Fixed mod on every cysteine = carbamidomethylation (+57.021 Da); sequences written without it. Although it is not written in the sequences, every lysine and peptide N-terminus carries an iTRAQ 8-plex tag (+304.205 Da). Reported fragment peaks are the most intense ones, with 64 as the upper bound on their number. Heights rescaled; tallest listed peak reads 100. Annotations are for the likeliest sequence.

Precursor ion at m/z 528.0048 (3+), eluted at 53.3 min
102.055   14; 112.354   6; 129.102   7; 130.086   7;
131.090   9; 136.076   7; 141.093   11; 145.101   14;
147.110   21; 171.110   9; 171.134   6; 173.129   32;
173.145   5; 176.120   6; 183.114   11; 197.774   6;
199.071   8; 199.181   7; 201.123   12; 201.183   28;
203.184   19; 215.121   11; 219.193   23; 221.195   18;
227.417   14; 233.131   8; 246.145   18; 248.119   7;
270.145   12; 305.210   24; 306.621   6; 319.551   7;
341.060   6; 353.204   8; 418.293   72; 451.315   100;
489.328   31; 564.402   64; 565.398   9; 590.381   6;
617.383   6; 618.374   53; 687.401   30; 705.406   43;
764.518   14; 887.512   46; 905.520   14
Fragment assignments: {"451.315": "y1 +K", "564.402": "y2 +L", "764.518": "y4 +SL", "418.293": "b1 +I", "489.328": "b2 +A", "618.374": "b3 +E", "705.406": "b4 +S", "905.520": "b6 +LS", "687.401": "b4-18", "887.512": "b6-18", "590.381": "a3", "173.129": "SL-28 internal", "183.114": "SL-18 internal", "201.123": "SL internal", "102.055": "E immonium", "305.210": "intact tag"}
Putative peptide: IAESLSLLK, 0.99
Molecular formula: C58[13C]14H128N16[15N]2O20 | Calculated monoisotopic mass: 1580.9963 Da | Explained intensity: 63% | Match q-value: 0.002 | Neutral mass: 1580.993 Da

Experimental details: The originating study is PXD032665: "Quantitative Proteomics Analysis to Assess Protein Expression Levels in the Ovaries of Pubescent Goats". The origin of the sample is Capra hircus. Recorded for this sample: strain: Anhui white goat; material: ovary; itraq mix: prepubertal and pubertal ovaries. Protease used: trypsin. The data come from Q Exactive HF.